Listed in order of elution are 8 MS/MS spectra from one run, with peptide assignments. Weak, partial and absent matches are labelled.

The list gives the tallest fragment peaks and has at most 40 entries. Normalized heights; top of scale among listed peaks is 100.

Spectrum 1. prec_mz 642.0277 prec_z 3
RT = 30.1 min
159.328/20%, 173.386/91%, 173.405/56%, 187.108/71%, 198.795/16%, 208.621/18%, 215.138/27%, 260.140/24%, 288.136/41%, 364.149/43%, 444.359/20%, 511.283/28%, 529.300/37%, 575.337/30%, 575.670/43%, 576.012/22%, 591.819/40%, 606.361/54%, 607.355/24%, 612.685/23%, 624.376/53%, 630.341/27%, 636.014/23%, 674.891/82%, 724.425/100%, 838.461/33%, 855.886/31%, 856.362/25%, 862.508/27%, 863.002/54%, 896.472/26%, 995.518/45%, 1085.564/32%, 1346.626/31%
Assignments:
- 364.15: b3
- 575.34: y14³⁺
- 575.67: y14³⁺ iso1
- 606.36: y10²⁺
- 674.89: y11²⁺
- 724.43: y12²⁺
Call: AEYIVHTLLPDREVIR (0.90)
Bonds covered: 5 of 15
Protein match: Cobalt-precorrin-2 C(20)-methyltransferase (cbiL, A0A0D8FVT0)
Position in protein: 49-64
Taxon: Ferrimicrobium acidiphilum
Residues whose order the peaks leave open: A1-E2, T7-R16

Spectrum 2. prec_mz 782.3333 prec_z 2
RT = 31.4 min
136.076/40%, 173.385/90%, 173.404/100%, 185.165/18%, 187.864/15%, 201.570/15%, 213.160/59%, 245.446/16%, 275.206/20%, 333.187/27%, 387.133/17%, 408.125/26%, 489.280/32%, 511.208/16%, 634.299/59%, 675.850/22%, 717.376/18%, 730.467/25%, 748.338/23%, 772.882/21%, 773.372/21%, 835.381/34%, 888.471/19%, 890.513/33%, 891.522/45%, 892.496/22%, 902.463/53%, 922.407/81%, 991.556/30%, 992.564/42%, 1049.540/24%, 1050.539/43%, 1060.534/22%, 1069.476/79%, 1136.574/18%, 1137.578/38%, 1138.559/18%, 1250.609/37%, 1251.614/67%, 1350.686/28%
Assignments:
- 634.30: y6
- 748.34: y7
- 835.38: y8
- 922.41: y9
- 1069.48: y10
Call: MDTFFSSNPGMSSR (0.90)
Bonds covered: 5 of 13
Protein match: Stage V sporulation protein K (spoVK, A0A0D8FWP3)
Position in protein: 175-188
Taxon: Ferrimicrobium acidiphilum
Residues whose order the peaks leave open: M1-F4, P9-R14
Likely co-fragmented peptide: LVVNSFGQEVGVASR (2+), giving b2 213.16, y3 333.19, y5 489.28, y10 1049.54, y11 1136.57, y12 1250.61

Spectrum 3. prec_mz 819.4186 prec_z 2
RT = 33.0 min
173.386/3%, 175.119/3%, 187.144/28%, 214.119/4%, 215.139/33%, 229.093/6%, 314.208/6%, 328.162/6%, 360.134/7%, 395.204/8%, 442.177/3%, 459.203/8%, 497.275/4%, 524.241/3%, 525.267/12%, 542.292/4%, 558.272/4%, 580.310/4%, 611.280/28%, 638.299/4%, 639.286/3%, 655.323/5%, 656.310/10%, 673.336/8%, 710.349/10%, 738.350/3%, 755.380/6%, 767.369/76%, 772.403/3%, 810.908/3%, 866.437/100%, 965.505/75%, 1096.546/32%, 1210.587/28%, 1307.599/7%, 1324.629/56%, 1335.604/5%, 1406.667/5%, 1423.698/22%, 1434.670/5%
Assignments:
- 175.12: y1
- 187.14: a2
- 214.12: internal VN
- 215.14: b2
- 229.09: internal NN
- 314.21: b3
- 328.16: internal VNN
- 360.13: internal NNM
- 395.20: y3
- 459.20: internal VNNM
- 524.24: y4
- 525.27: b5-NH3
- 542.29: b5
- 611.28: y5
- 655.32: b6-H2O
- 656.31: b6-NH3
- 673.34: b6
- 710.35: y6
- 755.38: b7-NH3
- 767.37: y7
- 772.40: b7
- 810.91: precursor-NH3²⁺
- 866.44: y8
- 965.51: y9
- 1096.55: y10
- 1210.59: y11
- 1307.60: y12-NH3
- 1324.63: y12
- 1406.67: y13-NH3
- 1423.70: y13
Call: TLVNNMVVGVSEGYR (0.99)
Bonds covered: 12 of 14
Protein match: Large ribosomal subunit protein uL6 (rplF, A0A0D8FYR3)
Position in protein: 70-84
Taxon: Ferrimicrobium acidiphilum
Residues whose order the peaks leave open: T1-L2, G13-Y14

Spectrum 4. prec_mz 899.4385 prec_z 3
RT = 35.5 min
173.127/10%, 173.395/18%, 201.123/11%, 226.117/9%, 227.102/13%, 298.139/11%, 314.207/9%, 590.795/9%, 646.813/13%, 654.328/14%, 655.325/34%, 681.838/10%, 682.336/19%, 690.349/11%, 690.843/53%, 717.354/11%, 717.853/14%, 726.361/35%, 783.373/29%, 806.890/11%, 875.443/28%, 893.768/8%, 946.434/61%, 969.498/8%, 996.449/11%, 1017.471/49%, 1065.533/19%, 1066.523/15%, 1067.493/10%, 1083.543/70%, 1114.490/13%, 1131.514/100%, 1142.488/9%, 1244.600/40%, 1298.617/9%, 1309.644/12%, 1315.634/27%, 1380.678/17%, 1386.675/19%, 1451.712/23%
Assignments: no ion series assigned
Call: no reliable match

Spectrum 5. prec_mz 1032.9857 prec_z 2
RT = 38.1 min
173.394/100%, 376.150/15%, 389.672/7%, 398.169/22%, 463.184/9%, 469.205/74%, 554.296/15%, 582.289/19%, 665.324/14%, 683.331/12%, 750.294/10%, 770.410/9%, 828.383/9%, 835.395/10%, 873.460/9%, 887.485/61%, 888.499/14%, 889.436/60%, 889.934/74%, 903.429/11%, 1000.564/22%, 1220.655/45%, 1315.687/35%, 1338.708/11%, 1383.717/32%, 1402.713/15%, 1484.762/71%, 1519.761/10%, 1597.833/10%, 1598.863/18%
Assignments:
- 554.30: y4
- 750.29: b7
- 873.46: y7
- 889.44: y15²⁺
- 889.93: y15²⁺ iso1
- 1315.69: y11
- 1402.71: y12
Call: TGEPYDSPVM(ox)VGYVYMIK (0.90)
Bonds covered: 5 of 17
Protein match: DNA-directed RNA polymerase subunit beta (rpoB, A0A0D8FWV3)
Position in protein: 1014-1031
Taxon: Ferrimicrobium acidiphilum
Residues whose order the peaks leave open: T1-E3, P4-D6, P8-V11, G12-V14, Y15-K18

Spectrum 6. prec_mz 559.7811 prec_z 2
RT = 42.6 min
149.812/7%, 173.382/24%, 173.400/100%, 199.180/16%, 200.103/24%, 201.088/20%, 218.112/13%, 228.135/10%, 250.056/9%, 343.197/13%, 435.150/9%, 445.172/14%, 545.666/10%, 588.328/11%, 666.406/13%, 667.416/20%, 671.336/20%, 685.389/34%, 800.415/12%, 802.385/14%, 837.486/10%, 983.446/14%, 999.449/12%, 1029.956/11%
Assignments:
- 199.18: a2
- 200.10: y2-H2O
- 201.09: y2-NH3
- 218.11: y2
- 671.34: b5
- 802.39: b6
Call: LIWEEMVQA (0.85)
Bonds covered: 3 of 8
Protein match: UDP-N-acetylglucosamine--N-acetylmuramyl-(Pentapeptide) pyrophosphoryl-undecaprenol N-acetylglucosamine transferase (murG, A0A0D8FUK8)
Position in protein: 355-363
Taxon: Ferrimicrobium acidiphilum
Residues whose order the peaks leave open: L1-E5, Q8-A9

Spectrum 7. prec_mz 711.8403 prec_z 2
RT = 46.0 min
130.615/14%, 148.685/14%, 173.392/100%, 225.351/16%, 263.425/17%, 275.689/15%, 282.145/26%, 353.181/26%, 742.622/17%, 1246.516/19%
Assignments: no ion series assigned
Call: not identified

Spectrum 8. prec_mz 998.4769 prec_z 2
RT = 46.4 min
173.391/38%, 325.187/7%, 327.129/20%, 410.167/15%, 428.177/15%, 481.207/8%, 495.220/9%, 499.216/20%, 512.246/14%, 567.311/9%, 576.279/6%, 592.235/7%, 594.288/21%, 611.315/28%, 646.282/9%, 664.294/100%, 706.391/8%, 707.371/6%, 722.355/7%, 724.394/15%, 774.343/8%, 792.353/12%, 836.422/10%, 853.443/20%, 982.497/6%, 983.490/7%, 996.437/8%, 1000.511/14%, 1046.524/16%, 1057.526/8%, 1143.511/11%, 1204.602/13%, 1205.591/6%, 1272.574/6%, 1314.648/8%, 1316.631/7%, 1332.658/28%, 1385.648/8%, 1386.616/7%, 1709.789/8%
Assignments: no ion series assigned
Call: no reliable match

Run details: Origin (species): Ferrimicrobium acidiphilum DSM 19497. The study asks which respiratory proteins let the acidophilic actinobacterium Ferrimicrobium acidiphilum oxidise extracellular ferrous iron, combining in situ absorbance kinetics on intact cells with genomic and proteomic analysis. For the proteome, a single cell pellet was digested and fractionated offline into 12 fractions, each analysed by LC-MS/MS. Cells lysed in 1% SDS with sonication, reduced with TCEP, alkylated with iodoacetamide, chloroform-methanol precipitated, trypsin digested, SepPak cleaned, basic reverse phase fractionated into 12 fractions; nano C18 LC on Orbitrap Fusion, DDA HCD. The sample: run type: fraction series; strain: DSM 19497; material: cells; fraction: basic reverse phase fraction 11. For digestion, trypsin was used. Mass spectrometer: Orbitrap Fusion. Fragmentation method: HCD.